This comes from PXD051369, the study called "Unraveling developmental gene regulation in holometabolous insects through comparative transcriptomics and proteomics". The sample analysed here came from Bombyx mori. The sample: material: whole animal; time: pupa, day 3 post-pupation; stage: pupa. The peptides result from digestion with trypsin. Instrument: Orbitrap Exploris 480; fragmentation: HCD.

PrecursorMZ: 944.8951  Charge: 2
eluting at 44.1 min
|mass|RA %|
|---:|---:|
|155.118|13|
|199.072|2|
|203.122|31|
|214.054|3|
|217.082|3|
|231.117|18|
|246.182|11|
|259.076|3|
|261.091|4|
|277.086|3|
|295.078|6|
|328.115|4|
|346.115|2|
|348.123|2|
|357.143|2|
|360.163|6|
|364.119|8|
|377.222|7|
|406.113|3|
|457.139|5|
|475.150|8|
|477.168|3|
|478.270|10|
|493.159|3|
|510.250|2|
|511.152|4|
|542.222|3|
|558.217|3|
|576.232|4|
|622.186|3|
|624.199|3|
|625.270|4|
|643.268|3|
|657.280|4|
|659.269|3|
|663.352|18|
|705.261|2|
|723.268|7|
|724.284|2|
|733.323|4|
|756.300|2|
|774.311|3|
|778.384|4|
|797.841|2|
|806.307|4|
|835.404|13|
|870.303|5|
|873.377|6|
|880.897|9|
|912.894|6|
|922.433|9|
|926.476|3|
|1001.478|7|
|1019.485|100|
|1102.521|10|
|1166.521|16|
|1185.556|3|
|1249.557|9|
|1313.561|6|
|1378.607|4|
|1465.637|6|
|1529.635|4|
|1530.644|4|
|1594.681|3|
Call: VMESEM(+15.99)M(+15.99)PSGDGQTMVK [very strong, 99%]
PTMs: oxidation on M6 and oxidation on M7
Precursor mass error: +1.8 ppm
Intensity explained: 81%
Bonds covered: 12 of 16
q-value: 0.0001
Neutral mass: 1887.776 Da
Residues the ladder does not order: V1-M2, S4-E5, G12-Q13, V16-K17
Marked peaks: 246.182 [y2]; 377.222 [y3]; 478.270 [y4]; 663.352 [y6]; 778.384 [y7]; 835.404 [y8]; 922.433 [y9]; 1019.485 [y10]; 510.250 [y10^2]; 1166.521 [y11]; 1313.561 [y12]; 657.280 [y12^2]; 1529.635 [y14]; 231.117 [b2]; 360.163 [b3]; 576.232 [b5]; 723.268 [b6]; 870.303 [b7]; 1001.478 [y10-H2O]; 1102.521 [y11-CH4SO]; 1249.557 [y12-CH4SO]; 1378.607 [y13-CH4SO]; 1465.637 [y14-CH4SO]; 1594.681 [y15-CH4SO]; 558.217 [b5-H2O]; 659.269 [b6-CH4SO]; 705.261 [b6-H2O]; 806.307 [b7-CH4SO]; 203.122 [a2]; 912.894 [precursor-CH4SO^2]; 199.072 [int. ES-H2O]; 217.082 [int. ES]; 259.076 [int. EM(+15.99)-H2O]; 261.091 [int. ME]; 277.086 [int. EM(+15.99)]; 295.078 [int. M(+15.99)M(+15.99)]; 348.123 [int. MES]; 357.143 [int. PSGD]; 364.119 [int. SEM(+15.99)]; 477.168 [int. MESE]; 493.159 [int. ESEM(+15.99)]; 511.152 [int. SEM(+15.99)M(+15.99)]; 542.222 [int. PSGDGQ]; 1530.644 [y14+i]